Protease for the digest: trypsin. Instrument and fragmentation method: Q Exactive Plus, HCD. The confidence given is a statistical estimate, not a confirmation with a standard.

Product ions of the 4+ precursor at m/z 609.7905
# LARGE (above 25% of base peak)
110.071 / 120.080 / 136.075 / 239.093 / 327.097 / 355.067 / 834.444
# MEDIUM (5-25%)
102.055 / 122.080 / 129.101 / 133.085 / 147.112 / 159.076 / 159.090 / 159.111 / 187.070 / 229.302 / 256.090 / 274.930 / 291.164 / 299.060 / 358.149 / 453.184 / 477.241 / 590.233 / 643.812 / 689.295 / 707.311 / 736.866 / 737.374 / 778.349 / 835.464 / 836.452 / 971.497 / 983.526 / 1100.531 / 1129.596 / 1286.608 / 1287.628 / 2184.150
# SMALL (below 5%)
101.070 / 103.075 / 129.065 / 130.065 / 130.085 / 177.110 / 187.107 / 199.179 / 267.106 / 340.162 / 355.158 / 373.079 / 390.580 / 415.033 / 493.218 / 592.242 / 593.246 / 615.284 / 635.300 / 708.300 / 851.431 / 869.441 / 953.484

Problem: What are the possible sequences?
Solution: YGHYSVAGESVWEHPFLWGSK (0.99)

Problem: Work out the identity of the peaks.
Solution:
  101.070 internal AG-CO
  102.055 imm. E
  110.071 imm. H
  120.080 imm. F
  129.065 internal AG
  129.101 y1-H2O
  130.085 y1-NH3
  136.075 imm. Y
  147.112 y1
  159.076 internal GE-CO
  159.090 imm. W
  159.111 internal SV-CO
  187.070 internal GE
  187.107 internal SV
  267.106 internal EH
  291.164 y3
  358.149 b3
  453.184 internal WEH
  477.241 y4
  590.233 b5-H2O
  635.300 y10-NH3++
  643.812 y10++
  689.295 b6-H2O
  707.311 b6
  736.866 y12++
  778.349 b7
  834.444 y7
  953.484 y8-H2O
  971.497 y8
  1100.531 y9
  1286.608 y10

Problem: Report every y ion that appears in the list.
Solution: y1, y3, y4, y7, y8, y9, y10 and y12.

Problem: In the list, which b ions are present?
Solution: b3, b6 and b7.

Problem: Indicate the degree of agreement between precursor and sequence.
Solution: m/z (calc) = 609.7906; error = -0.2 ppm.

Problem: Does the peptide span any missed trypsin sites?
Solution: Zero missed sites.